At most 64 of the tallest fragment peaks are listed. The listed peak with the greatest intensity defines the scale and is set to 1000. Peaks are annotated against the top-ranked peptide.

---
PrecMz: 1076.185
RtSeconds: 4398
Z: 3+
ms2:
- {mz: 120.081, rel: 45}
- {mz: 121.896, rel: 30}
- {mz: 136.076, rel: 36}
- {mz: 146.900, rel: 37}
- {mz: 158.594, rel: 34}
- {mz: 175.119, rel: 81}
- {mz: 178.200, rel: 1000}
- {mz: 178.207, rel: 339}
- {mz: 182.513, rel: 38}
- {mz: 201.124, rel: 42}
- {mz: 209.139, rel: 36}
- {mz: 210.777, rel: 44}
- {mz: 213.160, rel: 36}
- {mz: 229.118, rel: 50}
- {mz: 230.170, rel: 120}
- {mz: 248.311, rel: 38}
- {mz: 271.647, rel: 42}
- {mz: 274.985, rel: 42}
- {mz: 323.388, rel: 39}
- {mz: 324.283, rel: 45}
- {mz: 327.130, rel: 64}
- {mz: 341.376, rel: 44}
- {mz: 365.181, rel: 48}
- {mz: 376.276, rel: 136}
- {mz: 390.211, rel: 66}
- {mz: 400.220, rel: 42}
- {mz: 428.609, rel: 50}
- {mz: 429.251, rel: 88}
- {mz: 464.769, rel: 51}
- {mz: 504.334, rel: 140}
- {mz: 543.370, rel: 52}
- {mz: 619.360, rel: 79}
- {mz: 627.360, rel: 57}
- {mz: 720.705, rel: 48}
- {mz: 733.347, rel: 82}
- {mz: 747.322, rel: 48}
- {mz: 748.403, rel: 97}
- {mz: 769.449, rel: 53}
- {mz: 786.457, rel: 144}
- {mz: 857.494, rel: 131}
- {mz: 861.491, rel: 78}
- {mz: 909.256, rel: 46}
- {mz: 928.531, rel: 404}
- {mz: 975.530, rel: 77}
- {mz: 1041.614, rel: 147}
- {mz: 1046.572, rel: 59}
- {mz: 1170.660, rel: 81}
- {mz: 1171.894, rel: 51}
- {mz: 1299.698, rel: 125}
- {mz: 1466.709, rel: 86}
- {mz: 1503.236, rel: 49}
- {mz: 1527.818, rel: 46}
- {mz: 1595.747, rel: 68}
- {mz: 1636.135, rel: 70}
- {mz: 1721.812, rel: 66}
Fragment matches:
y1+ 376.276
y2+ 504.334
y3+ 619.360
y4+ 748.403
y5+ 861.491
y6+ 975.530
y7+ 1046.572
b3+ 543.370
b5+ 786.457
b6+ 857.494
b7+ 928.531
b8+ 1041.614
b9+ 1170.660
b10+ 1299.698
b12+ 1527.818
immonium F 120.081
whole tag 230.170
First choice: (+229.16)-SLLQDAAIEEVEM(+15.99)EDFDANIEDQK(+229.16) (90%)
Mods: a TMT 6/10/11-plex tag on the N-terminus, oxidation on M13 and a TMT 6/10/11-plex tag on K24 | Monoisotopic mass: 3225.5641 Da | Backbone bonds with an ion: 15 of 23 | Neutral mass: 3225.533 Da

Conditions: Derived from Mus musculus. Sample details: run type: fraction series; material: liver; genotype: Hlcs floxed; time: 24 h fasted; tmt mix: eGFP-injected control and iCre-injected Hlcs liver knockout; fraction: 20. Proteins were digested with trypsin. Mass spectrometer Orbitrap Fusion Lumos, fragmentation HCD.